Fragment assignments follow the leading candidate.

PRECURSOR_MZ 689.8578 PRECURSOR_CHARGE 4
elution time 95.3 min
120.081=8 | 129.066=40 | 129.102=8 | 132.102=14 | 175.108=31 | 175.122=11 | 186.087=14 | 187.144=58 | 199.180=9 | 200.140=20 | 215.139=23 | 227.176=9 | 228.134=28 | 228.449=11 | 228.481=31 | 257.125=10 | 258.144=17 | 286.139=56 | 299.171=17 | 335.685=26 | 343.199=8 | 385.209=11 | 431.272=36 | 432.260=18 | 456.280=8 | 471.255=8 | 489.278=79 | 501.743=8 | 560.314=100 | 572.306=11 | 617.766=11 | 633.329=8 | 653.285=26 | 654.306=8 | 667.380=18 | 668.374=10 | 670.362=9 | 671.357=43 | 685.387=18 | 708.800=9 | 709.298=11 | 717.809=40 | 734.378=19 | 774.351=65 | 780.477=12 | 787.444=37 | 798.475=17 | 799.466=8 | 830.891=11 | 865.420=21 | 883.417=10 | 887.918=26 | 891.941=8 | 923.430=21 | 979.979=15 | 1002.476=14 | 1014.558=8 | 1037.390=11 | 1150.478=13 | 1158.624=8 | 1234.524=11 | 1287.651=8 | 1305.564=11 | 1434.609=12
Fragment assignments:
431.272,y_3 +QRK
633.329,y_5 +SD
734.378,y_6 +T
865.420,y_7 +M
1002.476,y_8 +H
501.743,y_8^2+
1234.524,y_10 +CE
617.766,y_10^2+
1305.564,y_11 +A
653.285,y_11^2+
1434.609,y_12 +E
717.809,y_12^2+
774.351,y_13^2+ +L
830.891,y_14^2+ +I
887.918,y_15^2+ +N
923.430,y_16^2+ +A
979.979,y_17^2+ +L
215.139,b_2 +TI
343.199,b_3 +Q
471.255,b_4 +Q
572.306,b_5 +T
685.387,b_6 +L
798.475,b_7 +I
129.102,y_1-H2O
708.800,y_12-H2O^2+
709.298,y_12-NH3^2+
667.380,b_6-H2O
187.144,a_2
186.087,int(AN)
199.180,int(LI-CO)
200.140,int(NI-CO)
227.176,int(LI)
228.134,int(NI)
257.125,int(QQ)
299.171,int(LAN)
456.280,int(QTLI)
Suggested sequence: TIQQTLILANILEACEHMTSDQRK - 99%
Modifications: none
Elemental formula: C116H198N34O39S2
Theoretical neutral mass: 2755.3997 Da
Precursor error: +0.9 ppm
Matched intensity: 51%
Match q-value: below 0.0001
Observed mass: 2755.402 Da
Residues the ladder does not order: T1-I2, C15-E16, S20-D21, Q22-K24

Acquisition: The sample derives from Homo sapiens. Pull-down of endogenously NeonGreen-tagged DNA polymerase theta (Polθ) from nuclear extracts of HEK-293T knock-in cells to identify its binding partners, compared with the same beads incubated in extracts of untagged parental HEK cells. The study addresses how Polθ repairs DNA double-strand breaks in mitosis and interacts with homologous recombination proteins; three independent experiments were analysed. Recorded for this sample: strain: HEK-293T; material: nuclear extract; extract: mNeonGreen-Trap immunoprecipitation. Digested with trypsin. Instrument and fragmentation method: Orbitrap Exploris 480, HCD.